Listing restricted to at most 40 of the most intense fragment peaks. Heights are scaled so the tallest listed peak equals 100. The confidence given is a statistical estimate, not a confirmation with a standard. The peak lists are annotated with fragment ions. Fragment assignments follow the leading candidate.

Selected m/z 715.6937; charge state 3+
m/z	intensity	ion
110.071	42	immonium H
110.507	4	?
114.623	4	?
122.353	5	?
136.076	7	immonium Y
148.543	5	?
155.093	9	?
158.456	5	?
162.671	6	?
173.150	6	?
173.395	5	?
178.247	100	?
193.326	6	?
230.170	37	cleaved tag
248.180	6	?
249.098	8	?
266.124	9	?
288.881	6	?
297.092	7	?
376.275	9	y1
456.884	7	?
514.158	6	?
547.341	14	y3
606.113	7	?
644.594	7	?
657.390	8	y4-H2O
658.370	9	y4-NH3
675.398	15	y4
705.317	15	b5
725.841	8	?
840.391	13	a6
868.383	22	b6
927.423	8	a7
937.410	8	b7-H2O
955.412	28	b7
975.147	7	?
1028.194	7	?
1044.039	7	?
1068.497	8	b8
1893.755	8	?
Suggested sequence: [+229.1629]-NSGC[+57.0215]GYSIHQHQGNK[+229.1629] - firm, 99%
Modifications: a TMT 6/10/11-plex tag on the N-terminus, carbamidomethylation on C4 and a TMT 6/10/11-plex tag on K15; Elemental formula: C84[13C]8H143N27[15N]2O28S; Precursor mass error: +0.3 ppm; Cleavages seen: 7 of 14; From protein: Arf-GAP with SH3 domain, ANK repeat and PH domain-containing protein 3 (ASAP3, Q8TDY4); Protein positions: 285-299; Neutral mass: 2144.059 Da; Stretches of unproven order: N1-G5, H9-H11, G13-N14

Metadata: Taxonomy: Homo sapiens. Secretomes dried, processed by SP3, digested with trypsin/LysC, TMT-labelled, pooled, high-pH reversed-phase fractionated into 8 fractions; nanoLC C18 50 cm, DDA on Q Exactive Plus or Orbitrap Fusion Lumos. Experimental condition: material: secretome (cell culture supernatant). The peptides come from proteins digested with trypsin.